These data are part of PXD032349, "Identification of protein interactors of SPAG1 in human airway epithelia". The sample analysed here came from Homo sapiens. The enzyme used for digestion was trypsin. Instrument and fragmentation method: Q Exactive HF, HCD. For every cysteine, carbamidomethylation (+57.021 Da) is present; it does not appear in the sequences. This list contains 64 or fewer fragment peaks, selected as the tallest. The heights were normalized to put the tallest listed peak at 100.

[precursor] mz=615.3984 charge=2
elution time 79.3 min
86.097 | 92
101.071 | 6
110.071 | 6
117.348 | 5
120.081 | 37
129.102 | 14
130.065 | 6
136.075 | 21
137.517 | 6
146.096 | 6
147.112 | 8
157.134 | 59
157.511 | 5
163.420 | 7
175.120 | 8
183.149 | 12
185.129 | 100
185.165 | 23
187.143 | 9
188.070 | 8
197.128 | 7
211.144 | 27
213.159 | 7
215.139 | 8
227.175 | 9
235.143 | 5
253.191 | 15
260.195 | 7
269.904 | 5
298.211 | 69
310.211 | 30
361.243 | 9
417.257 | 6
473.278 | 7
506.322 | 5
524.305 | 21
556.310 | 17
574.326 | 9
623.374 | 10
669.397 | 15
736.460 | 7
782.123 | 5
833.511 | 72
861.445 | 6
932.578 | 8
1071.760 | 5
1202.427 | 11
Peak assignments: y1 +K 147.112, y2 +I 260.195, y3 +T 361.243, y4 +Y 524.305, y5 +V 623.374, y6 +L 736.460, y7 +P 833.511, y7++ 417.257, y8 +V 932.578, b2 +AL 185.129, b3 +L 298.211, y1-H2O 129.102, a2 157.134, internal-PL-CO 183.149, internal-LV-CO 185.165, internal-TI-CO 187.143, internal-VP 197.128, internal-PL 211.144, internal-LV 213.159, internal-TI 215.139, internal-LL 227.175, internal-LVP 310.211, imm L/I 86.097, imm Y 136.075
Call: ALLVPLVYTIK, probability 99%
PTMs: none
Precursor mass error: +2.2 ppm
Intensity explained: 76%
Bonds covered: 9 of 10
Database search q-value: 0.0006
Cleavage: one end was not made by the enzyme